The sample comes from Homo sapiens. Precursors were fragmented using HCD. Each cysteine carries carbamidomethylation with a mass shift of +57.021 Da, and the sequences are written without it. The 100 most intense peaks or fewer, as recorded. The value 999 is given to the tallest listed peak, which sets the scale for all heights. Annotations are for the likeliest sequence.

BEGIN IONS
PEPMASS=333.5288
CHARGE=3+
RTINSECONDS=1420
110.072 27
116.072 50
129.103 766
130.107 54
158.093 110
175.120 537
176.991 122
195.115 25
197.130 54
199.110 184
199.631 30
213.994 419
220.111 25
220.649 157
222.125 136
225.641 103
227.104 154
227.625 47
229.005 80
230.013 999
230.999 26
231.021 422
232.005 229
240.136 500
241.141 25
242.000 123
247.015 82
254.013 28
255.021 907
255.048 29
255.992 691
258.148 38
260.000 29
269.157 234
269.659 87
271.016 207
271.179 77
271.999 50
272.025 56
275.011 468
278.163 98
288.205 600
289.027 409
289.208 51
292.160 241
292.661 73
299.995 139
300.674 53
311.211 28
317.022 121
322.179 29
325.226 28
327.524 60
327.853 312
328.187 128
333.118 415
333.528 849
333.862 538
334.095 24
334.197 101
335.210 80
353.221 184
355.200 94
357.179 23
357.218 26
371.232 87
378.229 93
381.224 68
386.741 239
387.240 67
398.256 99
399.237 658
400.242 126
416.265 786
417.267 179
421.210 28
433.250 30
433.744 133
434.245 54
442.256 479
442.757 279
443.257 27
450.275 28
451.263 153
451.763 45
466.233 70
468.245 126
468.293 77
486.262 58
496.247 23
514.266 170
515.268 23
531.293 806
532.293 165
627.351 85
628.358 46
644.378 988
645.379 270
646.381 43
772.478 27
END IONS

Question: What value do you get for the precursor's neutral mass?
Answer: That works out to 997.565 Da: (m/z − 1.00728) × 3.

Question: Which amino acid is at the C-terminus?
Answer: Arginine, written R.

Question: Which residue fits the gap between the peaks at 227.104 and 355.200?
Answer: The residue mass of lysine (K) is 128.095, which matches the gap of 128.096.

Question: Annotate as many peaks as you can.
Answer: y1-17 = 158.093, y1 = 175.120, a2 = 199.110, b4-18(2+) = 225.641, b2 = 227.104, int EK-18 = 240.136, int EK-18 iso1 = 241.141, int EK = 258.148, y2-17 = 271.179, y2 = 288.205, y2 iso1 = 289.208, b5(2+) = 292.160, b5(2+) iso1 = 292.661, prec-18(3+) = 327.524, prec-17(3+) = 327.853, prec-17(3+) iso1 = 328.187, prec(3+) = 333.528, prec(3+) iso1 = 333.862, prec(3+) iso2 = 334.197, int EKL-18 = 353.221, b3 = 355.200, int LDQ = 357.179, int KLD = 357.218, int EKL = 371.232, y6-17(2+) = 378.229, y6(2+) = 386.741, y6(2+) iso1 = 387.240, y3-18 = 398.256, y3-17 = 399.237, y3-17 iso1 = 400.242, y3 = 416.265, y3 iso1 = 417.267, y7-18(2+) = 442.256, y7-18(2+) iso1 = 442.757, y7-18(2+) iso2 = 443.257, b4-18 = 450.275, y7(2+) = 451.263, y7(2+) iso1 = 451.763, int EKLD = 486.262, y4-17 = 514.266, y4-17 iso1 = 515.268, y4 = 531.293, y4 iso1 = 532.293, y5-17 = 627.351, y5-17 iso1 = 628.358, y5 = 644.378, y5 iso1 = 645.379, y5 iso2 = 646.381, y6 = 772.478

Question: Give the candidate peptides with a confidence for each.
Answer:
1. PEKLDQIR [firm, 99%]